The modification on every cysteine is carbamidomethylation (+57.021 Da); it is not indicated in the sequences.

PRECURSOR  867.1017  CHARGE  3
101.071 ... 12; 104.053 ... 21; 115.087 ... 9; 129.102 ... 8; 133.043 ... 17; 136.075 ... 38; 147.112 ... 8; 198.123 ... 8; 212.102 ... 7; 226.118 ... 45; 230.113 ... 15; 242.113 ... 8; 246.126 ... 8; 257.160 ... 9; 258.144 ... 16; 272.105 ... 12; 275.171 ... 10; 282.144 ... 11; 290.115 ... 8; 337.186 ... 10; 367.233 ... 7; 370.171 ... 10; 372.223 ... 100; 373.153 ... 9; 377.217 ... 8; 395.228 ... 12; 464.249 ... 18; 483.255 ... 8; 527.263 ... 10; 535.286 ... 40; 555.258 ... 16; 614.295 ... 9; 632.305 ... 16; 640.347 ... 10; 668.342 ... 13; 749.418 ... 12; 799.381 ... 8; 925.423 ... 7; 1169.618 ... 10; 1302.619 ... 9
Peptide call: MSATQLPPSLCLMGSYLTIYPQK - strong
Elemental formula: C116H187N27O34S3; Error: -2.4 ppm; Intensity explained: 79%; Cleavages seen: 8 of 22; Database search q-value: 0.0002; Taxon: Rattus norvegicus; Observed mass: 2598.283 Da; Residues whose order the peaks leave open: M1-A3, T4-L6, P7-M13, G14-L17, T18-I19
Peak assignments:
101.07: Imm-Q
104.05: Imm-M
129.10: y1-H2O+
133.04: Imm-C(cam)
136.08: Imm-Y
147.11: y1+
198.12: internal PQ-CO
212.10: internal TQ-H2O
226.12: internal PQ
230.11: internal TQ
257.16: y2-H2O+
258.14: y2-NH3+
272.11: b3-H2O+
275.17: y2+
282.14: internal PPS
290.12: b3+
372.22: y3+
373.15: b4-H2O+
395.23: internal LPPS
535.29: y4+
555.26: internal PPSLC
614.30: b6-H2O+
632.31: b6+
668.34: internal PPSLCL
749.42: y6+
1169.62: y10+

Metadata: Material from Rattus norvegicus was analysed. Experimental condition: method: nanoLC-MS/MS, data-dependent acquisition, label-free. The peptides come from proteins digested with trypsin.